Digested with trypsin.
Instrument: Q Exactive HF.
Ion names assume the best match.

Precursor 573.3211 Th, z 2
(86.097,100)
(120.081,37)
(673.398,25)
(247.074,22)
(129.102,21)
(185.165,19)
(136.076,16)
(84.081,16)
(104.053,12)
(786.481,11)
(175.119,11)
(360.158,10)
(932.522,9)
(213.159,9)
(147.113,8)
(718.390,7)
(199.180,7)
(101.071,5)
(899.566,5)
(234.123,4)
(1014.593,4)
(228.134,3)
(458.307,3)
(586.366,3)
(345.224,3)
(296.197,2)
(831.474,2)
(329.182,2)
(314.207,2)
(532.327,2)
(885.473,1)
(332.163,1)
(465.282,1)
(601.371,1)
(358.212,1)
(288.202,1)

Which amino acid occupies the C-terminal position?
Arginine, i.e. R.

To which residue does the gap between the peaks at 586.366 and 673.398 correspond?
The residue mass of serine (S) is 87.032, which matches the gap of 87.032.

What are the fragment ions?
mz,ion
175.119,y1+
345.224,y3+
458.307,y4+
586.366,y5+
673.398,y6+
786.481,y7+
899.566,y8+
1014.593,y9+
247.074,b2+
360.158,b3+
332.163,a3+
329.182,internal LSQ
86.097,Imm-L/I
101.071,Imm-Q
104.053,Imm-M

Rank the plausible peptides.
MDLLSQIVAR 99%
Apparently also in the isolation window: IVTLGEIMLR [z=2] - b2+ 213.159, y2+ 288.202, b3+ 314.207, y4+ 532.327, y6+ 718.390, y7+ 831.474, y8+ 932.522